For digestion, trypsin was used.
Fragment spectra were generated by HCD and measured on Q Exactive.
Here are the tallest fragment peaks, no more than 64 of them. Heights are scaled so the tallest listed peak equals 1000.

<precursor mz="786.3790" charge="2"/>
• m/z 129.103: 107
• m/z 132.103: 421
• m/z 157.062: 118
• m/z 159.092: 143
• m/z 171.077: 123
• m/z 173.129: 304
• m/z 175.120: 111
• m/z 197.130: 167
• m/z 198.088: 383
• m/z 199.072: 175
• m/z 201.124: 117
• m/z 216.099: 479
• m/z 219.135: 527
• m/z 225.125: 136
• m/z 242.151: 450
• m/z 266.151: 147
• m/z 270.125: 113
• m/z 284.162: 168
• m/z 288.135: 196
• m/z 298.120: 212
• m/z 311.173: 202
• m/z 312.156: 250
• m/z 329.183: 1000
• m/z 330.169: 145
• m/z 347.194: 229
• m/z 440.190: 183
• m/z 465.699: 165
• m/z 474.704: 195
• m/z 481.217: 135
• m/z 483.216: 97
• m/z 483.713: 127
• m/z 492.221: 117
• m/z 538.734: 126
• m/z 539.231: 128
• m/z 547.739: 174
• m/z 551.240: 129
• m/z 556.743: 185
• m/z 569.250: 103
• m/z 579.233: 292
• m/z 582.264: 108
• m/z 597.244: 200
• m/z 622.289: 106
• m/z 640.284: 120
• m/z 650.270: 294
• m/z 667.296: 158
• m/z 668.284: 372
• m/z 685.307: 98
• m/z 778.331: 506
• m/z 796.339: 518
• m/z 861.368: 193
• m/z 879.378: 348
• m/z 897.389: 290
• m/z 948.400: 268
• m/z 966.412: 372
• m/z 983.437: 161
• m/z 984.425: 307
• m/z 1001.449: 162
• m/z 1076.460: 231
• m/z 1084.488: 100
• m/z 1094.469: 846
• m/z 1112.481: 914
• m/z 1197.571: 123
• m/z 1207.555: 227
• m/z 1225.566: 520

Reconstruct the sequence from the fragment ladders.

Precursor neutral mass is 1570.743 Da (m/z 786.3790, charge state 2+).

Here is the y series, read from the C-terminus and starting from water plus a proton (19.018):
y1 132.103: +113.085 = L/I
y2 219.135: +87.032 = S
y3 347.194: +128.059 = Q
From the final y ion to the full peptide (MH+): 1224.56 = a stretch of undetermined residues

The b ladder begins at 1.007 (a proton) and is read from the N-terminus:
b(n) 597.244: +596.237 = a stretch of undetermined residues
b(n) 668.284: +71.040 = A
b(n) 796.339: +128.055 = Q
b(n) 897.389: +101.050 = T
b(n) 984.425: +87.036 = S
b(n) 1112.481: +128.056 = Q
b(n) 1225.566: +113.085 = L/I
From: last b ion; to: whole peptide (MH+ - H2O); difference: 328.17 = a stretch of undetermined residues

These singly charged ions give only part of the sequence: [gap 596.237]AQTSQLQSL. L is written for L/I.

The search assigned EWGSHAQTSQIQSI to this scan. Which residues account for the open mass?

596.237 Da is EWGSH, whose residues add up to 596.234.
Whole peptide: calculated 1570.738 Da, measured 1570.743.

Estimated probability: 99%
Interpreted peaks: 132.103 -> y1+, 159.092 -> immonium W, 198.088 -> int SQ-H2O, 201.124 -> y2-H2O+, 216.099 -> int SQ, 219.135 -> y2+, 242.151 -> int QI, 288.135 -> a2+, 298.120 -> b2-H2O+, 329.183 -> y3-H2O+, 330.169 -> y3-NH3+, 347.194 -> y3+, 440.190 -> b8-H2O++, 483.713 -> b9-H2O++, 547.739 -> b10-H2O++, 556.743 -> b10++, 569.250 -> a5+, 579.233 -> b5-H2O+, 597.244 -> b5+, 640.284 -> a6+, 650.270 -> b6-H2O+, 668.284 -> b6+, 778.331 -> b7-H2O+, 796.339 -> b7+, 879.378 -> b8-H2O+, 897.389 -> b8+, 966.412 -> b9-H2O+, 984.425 -> b9+, 1084.488 -> a10+, 1094.469 -> b10-H2O+, 1112.481 -> b10+, 1197.571 -> a11+, 1207.555 -> b11-H2O+, 1225.566 -> b11+